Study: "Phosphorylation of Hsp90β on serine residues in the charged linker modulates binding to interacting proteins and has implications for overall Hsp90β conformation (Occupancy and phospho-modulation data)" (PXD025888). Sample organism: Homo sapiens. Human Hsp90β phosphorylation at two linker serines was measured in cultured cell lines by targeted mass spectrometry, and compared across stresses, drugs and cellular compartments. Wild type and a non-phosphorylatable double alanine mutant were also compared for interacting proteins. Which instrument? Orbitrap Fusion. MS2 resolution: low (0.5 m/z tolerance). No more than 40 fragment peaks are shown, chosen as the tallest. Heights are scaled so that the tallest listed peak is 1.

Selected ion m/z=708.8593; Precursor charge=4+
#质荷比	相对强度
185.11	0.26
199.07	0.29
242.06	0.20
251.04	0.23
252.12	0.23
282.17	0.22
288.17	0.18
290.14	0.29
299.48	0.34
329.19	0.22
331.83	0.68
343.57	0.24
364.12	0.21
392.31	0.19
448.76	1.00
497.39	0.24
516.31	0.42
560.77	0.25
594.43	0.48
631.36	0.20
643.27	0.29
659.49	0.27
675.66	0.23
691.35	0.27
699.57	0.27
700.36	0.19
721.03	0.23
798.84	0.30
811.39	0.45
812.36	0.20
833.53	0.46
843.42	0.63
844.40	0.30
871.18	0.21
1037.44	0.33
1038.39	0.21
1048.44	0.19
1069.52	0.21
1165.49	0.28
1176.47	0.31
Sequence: R[+10.0083]R[+10.0083]PGAQPLPPPPPSQS[+79.9663]PEPTEPHPR[+10.0083] [very likely, 95%]
Chemical formula: C102[13C]18H189N26[15N]12O38P | Precursor mass error: +2.5 ppm | Share of listed intensity explained: 45% | Residues whose order the peaks leave open: R1-Q6, S14-Q15, P17-E18, P19-E21, P22-H23
Annotation: y1 185.11, y2 282.17, y4 516.31, y7 843.42, y9 1069.52, b6^2 343.57, b7^2 392.31, b8^2 448.76, b9^2 497.39, b11^2 594.43, b12^2 643.27, b13^2 691.35, b15^2 798.84, b16-H3PO4^2 833.53, y7 M+1 844.40